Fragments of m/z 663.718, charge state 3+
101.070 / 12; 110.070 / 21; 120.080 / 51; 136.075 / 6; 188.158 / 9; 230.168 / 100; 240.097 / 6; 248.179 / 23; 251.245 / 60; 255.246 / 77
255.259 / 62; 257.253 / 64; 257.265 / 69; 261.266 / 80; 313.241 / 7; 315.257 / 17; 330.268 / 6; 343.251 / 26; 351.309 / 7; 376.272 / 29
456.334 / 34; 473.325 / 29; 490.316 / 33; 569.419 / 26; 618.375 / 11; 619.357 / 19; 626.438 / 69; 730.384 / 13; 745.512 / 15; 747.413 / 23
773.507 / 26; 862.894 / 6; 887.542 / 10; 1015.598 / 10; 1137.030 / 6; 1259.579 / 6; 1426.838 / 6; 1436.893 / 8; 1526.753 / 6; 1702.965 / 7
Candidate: [+229.1629]-ILLGFNQQVQENK[+229.1629]
Match probability: 0.99
Modified residues: a TMT 6/10/11-plex tag on the N-terminus and a TMT 6/10/11-plex tag on K13; Molecular formula: C84[13C]8H151N21[15N]2O25; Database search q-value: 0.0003; From protein: Laminin, gamma 1 (MGAL_10B079776, A0A8B6GPC6); Residues the ladder does not order: Q8-V9
Fragment annotation:
m/z 376.272: y1 +K[+229.1629]
m/z 490.316: y2 +N
m/z 619.357: y3 +E
m/z 747.413: y4 +Q
m/z 343.251: b1 +[+229.1629]-I
m/z 456.334: b2 +L
m/z 569.419: b3 +L
m/z 626.438: b4 +G
m/z 773.507: b5 +F
m/z 887.542: b6 +N
m/z 1015.598: b7 +Q
m/z 730.384: y4-NH3
m/z 315.257: a1
m/z 745.512: a5
m/z 101.070: imm Q
m/z 120.080: imm F
m/z 230.168: cleaved tag

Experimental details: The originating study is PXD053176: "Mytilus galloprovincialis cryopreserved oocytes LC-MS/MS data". This sample is of Mytilus galloprovincialis origin. Digestion protease: trypsin. The mass spectrometer was LTQ Orbitrap Elite.